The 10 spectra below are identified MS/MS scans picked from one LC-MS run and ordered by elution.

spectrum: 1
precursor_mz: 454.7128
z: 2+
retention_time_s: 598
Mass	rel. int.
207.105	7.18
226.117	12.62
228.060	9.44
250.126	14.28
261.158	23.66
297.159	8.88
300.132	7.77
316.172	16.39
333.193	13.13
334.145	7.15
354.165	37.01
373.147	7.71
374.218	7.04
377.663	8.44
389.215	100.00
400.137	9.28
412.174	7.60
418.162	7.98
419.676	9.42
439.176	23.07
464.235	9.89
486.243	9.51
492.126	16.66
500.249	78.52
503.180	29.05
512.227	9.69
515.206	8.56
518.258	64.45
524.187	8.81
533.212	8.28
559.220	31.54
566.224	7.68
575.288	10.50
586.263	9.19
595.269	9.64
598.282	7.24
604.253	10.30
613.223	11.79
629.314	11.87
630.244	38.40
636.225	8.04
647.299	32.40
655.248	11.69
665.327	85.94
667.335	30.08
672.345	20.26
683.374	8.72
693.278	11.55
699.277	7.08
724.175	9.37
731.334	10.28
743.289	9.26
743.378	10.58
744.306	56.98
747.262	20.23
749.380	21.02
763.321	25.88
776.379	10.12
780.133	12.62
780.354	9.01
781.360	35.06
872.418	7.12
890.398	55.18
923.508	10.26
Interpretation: QDFEGANK
Posterior probability: 99%
Source protein: DUF2892 domain-containing protein (SAMN05444388_10382, A0A1M7DX48)
Organism: Flavobacterium johnsoniae
Fragment ions:
y2 261.158
b3-18 373.147
y4 389.215
y5-18 500.249
b4-17 503.180
y5 518.258
b5-18 559.220
y6 665.327
y7-17 763.321
y7 780.354

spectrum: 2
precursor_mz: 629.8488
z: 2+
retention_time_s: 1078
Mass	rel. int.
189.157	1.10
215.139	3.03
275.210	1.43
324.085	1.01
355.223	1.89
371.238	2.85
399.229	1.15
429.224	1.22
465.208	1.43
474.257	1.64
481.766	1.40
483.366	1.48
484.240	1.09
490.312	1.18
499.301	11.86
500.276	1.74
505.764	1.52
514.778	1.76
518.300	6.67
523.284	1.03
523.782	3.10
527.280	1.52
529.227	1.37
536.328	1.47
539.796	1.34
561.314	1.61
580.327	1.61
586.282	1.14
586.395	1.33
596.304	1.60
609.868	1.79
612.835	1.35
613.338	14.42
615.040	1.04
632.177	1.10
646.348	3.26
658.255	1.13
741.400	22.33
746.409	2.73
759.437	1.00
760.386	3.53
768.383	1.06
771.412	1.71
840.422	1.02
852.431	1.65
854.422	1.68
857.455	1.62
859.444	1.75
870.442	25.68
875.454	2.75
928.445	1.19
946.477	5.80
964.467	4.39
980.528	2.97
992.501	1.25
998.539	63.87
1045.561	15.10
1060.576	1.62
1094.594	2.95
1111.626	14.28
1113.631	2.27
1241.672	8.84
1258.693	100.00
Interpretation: FLKEQNPNIR
Posterior probability: 99%
Fragment ions:
b3-18 371.238
b7^2 429.224
y4 499.301
b4 518.300
y5-17 596.304
y5 613.338
b5 646.348
y6 741.400
b6 760.386
b7-17 840.422
y7-18 852.431
b7 857.455
y7 870.442
y8-18 980.528
y8 998.539
y9-17 1094.594
y9 1111.626
p 1258.693

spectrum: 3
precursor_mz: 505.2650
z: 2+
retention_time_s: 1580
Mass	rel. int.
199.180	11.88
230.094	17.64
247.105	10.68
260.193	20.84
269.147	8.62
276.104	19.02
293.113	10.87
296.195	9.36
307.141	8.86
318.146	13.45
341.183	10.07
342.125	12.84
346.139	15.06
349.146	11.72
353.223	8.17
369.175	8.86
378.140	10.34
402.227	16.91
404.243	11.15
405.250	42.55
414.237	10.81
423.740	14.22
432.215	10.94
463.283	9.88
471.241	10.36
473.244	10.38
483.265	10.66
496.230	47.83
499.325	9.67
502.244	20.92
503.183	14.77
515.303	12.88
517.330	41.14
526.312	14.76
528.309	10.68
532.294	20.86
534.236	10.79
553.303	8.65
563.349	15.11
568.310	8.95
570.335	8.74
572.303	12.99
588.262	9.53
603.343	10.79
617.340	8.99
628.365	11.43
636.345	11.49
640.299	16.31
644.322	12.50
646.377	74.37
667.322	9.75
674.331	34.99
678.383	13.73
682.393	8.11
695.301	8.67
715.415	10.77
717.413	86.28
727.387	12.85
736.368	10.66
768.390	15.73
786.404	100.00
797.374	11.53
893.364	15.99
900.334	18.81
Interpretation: EYAELGSIK
Posterior probability: 99%
Source protein: Galactose-1-phosphate uridylyltransferase (SAMN05444388_101836, A0A1M5HFG4)
Organism: Flavobacterium johnsoniae
Fragment ions:
y2 260.193
b2 293.113
b3-18 346.139
y4 404.243
y5-18 499.325
y5 517.330
b5-18 588.262
y6-18 628.365
y6 646.377
y7 717.413

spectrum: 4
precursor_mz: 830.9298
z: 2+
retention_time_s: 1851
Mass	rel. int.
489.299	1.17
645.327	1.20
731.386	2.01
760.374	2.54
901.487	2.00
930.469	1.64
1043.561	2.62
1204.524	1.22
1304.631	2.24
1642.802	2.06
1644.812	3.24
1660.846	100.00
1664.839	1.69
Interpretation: KNNNFIAVDC[Carbamidomethyl]GAIPK
Posterior probability: 90%
Fragment ions:
y6 645.327
b6 731.386
y7 760.374
b8 901.487
y9 930.469
y10 1043.561
b12 1304.631
p 1660.846

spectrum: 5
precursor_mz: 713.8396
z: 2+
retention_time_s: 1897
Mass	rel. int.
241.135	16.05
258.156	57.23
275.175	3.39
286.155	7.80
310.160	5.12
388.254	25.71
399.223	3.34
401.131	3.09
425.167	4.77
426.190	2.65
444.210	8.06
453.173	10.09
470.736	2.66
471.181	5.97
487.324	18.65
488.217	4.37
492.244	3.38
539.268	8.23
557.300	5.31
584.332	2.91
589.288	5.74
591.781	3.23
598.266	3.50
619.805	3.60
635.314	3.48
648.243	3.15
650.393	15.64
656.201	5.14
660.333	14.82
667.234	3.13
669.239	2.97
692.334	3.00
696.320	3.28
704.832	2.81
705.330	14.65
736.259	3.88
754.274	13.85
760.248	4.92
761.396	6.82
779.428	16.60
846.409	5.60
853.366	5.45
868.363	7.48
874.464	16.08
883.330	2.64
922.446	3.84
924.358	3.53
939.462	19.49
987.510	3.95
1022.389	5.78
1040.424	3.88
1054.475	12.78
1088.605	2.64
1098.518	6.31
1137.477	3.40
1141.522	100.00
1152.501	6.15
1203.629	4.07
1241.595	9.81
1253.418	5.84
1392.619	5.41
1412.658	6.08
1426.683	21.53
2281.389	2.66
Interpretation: WVSDC[Carbamidomethyl]EYVLQK
Posterior probability: 99%
Source protein: DNA topoisomerase IV (BKM63_13355, A0A1J7CPB7)
Organism: Flavobacterium johnsoniae
Fragment ions:
a2 258.156
y2 275.175
b2 286.155
y3 388.254
y4 487.324
b4 488.217
b5 648.243
y5 650.393
p-18^2 704.832
p-17^2 705.330
y6 779.428
y7-17 922.446
y7 939.462
y8 1054.475
y9 1141.522
b9 1152.501

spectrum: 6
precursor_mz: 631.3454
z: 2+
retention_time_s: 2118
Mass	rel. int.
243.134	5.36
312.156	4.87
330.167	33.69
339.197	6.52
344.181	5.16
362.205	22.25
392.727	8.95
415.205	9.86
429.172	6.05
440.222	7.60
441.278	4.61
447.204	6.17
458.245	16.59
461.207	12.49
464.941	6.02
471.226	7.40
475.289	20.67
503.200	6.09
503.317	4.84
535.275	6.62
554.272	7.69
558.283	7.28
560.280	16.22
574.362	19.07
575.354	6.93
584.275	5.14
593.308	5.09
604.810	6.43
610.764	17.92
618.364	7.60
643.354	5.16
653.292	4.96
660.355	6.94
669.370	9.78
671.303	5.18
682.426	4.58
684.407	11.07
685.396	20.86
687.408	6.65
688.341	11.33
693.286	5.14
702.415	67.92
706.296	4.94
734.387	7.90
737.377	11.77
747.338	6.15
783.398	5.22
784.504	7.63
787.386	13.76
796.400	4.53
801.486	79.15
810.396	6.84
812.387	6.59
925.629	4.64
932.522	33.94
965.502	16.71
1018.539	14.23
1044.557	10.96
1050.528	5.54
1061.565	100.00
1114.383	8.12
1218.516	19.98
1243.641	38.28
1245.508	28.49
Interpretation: SIEMVQVINTK
Posterior probability: 99%
Source protein: von Willebrand factor, type A (Fjoh_5035, A5F9T1)
Organism: Flavobacterium johnsoniae
Fragment ions:
internal IE 243.134
b3-18 312.156
b3 330.167
y3 362.205
y7-17^2 392.727
internal MVQV 458.245
b4 461.207
y4 475.289
b5 560.280
y5 574.362
b6-17 671.303
y6-18 684.407
y6-17 685.396
b6 688.341
y6 702.415
y7 801.486
y8 932.522
y9-17 1044.557
y9 1061.565

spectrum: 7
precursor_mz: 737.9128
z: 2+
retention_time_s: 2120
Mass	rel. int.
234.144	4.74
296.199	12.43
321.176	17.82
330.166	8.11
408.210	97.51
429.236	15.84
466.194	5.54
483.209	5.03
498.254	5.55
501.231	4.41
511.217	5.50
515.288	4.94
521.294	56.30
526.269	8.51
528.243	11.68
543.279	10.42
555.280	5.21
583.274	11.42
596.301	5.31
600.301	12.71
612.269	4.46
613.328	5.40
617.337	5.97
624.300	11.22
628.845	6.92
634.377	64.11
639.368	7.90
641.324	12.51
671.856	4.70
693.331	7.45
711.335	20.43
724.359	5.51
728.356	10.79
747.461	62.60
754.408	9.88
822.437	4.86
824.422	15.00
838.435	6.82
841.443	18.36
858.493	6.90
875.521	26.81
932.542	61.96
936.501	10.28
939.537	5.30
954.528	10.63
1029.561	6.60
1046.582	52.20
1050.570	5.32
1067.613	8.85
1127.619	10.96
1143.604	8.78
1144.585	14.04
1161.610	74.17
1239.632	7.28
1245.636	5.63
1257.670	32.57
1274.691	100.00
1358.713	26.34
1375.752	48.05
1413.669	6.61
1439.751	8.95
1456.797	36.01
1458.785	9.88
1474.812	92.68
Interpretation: VTLDNGQLLISSSK
Posterior probability: 99%
Source protein: Heat shock protein Hsp20 (Fjoh_4413, A5FBJ9)
Organism: Flavobacterium johnsoniae
Fragment ions:
y2 234.144
b3-18 296.199
y3 321.176
internal TLD 330.166
y4 408.210
b4 429.236
y10-17^2 515.288
y5 521.294
b5 543.279
b6-17 583.274
b6 600.301
y12-18^2 628.845
y6 634.377
b7-17 711.335
b7 728.356
y7 747.461
b8-17 824.422
b8 841.443
y8-17 858.493
y8 875.521
y9 932.542
b9 954.528
y10-17 1029.561
y10 1046.582
b10 1067.613
y11-18 1143.604
y11-17 1144.585
y11 1161.610
y12-17 1257.670
y12 1274.691
y13-17 1358.713
y13 1375.752
p 1474.812

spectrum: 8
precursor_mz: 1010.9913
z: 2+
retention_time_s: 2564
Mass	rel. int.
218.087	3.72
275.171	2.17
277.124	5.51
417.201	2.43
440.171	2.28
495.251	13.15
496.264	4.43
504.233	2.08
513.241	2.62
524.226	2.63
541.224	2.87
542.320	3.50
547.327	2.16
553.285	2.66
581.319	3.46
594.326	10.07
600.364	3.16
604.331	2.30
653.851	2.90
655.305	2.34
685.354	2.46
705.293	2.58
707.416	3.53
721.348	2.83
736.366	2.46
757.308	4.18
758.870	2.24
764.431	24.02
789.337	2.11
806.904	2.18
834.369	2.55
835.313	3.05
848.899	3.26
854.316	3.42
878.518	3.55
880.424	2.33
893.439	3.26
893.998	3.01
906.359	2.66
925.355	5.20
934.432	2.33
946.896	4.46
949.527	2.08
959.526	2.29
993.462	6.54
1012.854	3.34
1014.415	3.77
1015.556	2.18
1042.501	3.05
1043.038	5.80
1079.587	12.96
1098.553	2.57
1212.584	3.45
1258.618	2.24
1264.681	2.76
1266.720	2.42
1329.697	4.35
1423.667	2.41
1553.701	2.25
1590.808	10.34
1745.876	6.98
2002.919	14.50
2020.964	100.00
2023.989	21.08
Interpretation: FEYTTDNAAMIGIVGYQK
Posterior probability: 90%
Source protein: tRNA N6-adenosine threonylcarbamoyltransferase (tsaD, A5FB27)
Organism: Flavobacterium johnsoniae
Fragment ions:
y2 275.171
y4 495.251
y9-17^2 496.264
b4 541.224
y5 594.326
y6 707.416
b6 757.308
y7 764.431
b7-17 854.316
b8-17 925.355
y10 1079.587
y12 1264.681
p 2020.964

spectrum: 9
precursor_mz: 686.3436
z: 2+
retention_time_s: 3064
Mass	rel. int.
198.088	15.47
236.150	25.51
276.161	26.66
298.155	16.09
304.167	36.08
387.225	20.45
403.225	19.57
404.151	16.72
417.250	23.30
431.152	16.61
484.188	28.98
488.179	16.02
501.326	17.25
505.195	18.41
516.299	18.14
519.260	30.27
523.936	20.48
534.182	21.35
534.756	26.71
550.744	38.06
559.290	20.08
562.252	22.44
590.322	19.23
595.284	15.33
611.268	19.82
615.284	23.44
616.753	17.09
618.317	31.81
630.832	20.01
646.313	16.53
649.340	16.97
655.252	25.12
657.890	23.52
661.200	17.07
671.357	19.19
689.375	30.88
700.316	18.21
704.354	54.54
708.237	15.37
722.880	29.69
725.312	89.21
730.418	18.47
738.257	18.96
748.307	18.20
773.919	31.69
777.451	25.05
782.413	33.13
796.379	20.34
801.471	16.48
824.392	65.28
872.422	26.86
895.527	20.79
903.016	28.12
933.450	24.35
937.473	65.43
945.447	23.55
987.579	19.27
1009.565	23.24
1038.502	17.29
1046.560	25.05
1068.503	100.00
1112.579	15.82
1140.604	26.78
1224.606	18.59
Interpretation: FGVMLVNDDSFK
Posterior probability: 90%
Source protein: Susd and RagB outer membrane lipoprotein (SAMN05444388_10227, A0A1M5IBB6)
Organism: Flavobacterium johnsoniae
Fragment ions:
b3 304.167
y9^2 534.756
y5 611.268
y6 725.312
y7 824.392
y8 937.473
y9 1068.503
y11 1224.606

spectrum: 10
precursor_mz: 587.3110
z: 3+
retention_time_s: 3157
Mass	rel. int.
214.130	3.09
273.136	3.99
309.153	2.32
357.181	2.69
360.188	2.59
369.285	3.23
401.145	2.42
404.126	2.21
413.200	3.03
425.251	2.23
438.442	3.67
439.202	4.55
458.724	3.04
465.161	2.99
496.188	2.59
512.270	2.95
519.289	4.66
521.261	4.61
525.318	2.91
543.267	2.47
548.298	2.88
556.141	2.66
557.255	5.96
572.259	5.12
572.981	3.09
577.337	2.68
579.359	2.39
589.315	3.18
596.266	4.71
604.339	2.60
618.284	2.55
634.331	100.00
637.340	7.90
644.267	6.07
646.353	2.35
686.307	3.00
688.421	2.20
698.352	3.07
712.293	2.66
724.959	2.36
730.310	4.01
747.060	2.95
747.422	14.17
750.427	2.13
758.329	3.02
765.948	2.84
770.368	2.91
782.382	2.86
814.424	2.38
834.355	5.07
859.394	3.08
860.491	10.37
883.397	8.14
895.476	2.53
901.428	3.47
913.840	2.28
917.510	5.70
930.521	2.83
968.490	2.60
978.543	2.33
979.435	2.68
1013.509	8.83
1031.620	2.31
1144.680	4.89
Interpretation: NVSWENLGLIPNTFR
Posterior probability: 90%
Source protein: UDP-N-acetylglucosamine 1-carboxyvinyltransferase (murA, A0A1M5KM26)
Organism: Flavobacterium johnsoniae
Fragment ions:
y5-17^2 309.153
y5 634.331
y11^2 637.340
b6-18 712.293
b6 730.310
y6 747.422
y14-18^2 814.424
y7 860.491
b8-17 883.397
y8 917.510
b9 1013.509

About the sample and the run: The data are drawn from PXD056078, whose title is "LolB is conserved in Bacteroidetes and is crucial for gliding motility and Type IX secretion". The sample comes from Flavobacterium johnsoniae. Protein digestion was performed with trypsin. Recorded on timsTOF Pro.